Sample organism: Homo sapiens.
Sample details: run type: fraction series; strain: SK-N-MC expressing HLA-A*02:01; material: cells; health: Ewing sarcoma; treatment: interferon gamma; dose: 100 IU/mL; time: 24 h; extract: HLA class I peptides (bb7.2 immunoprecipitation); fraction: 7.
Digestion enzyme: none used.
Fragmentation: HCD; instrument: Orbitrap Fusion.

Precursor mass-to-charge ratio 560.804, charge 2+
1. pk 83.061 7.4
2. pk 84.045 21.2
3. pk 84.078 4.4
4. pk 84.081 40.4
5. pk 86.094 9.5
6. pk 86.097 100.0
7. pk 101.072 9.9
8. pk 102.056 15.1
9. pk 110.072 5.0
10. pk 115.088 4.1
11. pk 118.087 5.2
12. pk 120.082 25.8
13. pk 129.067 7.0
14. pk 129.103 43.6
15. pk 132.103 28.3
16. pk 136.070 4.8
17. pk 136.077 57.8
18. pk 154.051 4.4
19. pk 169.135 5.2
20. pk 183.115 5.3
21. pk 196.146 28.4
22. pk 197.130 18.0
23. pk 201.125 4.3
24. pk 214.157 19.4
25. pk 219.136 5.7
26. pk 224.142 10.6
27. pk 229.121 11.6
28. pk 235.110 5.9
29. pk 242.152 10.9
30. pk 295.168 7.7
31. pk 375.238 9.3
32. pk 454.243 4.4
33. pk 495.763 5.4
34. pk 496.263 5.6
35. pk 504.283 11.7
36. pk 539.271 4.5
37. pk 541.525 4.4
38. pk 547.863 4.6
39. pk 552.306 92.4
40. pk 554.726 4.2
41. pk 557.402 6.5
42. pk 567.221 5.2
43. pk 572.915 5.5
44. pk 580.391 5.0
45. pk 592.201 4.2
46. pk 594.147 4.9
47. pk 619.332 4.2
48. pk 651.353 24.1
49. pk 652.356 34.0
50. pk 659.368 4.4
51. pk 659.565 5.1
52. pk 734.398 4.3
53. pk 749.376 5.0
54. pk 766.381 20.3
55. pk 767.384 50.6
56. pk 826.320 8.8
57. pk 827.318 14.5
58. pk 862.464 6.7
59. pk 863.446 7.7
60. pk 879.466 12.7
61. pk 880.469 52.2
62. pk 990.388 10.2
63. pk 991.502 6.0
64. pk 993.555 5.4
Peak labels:
  132.10 y1
  219.14 y2
  375.24 y3
  504.28 y4
  651.35 y5
  766.38 y6
  879.47 y7
  242.15 b2
  201.13 y2-H2O
  224.14 b2-H2O
  101.07 a1
  214.16 a2
  84.05 imm(E-H2O)
  86.10 imm(L/I)
  102.06 imm(E)
  120.08 imm(F)
Match: QLLDFERSL
Chance of being right: 99%
Modified residues: none; Molecular formula: C50H81N13O16; Calculated monoisotopic mass: 1119.5924 Da; Matched intensity: 34%; Bond coverage: 7 of 8; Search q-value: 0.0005; Protein's organism: Homo sapiens; Neutral mass: 1119.593 Da; Order not fixed by the main ion series: Q1-L2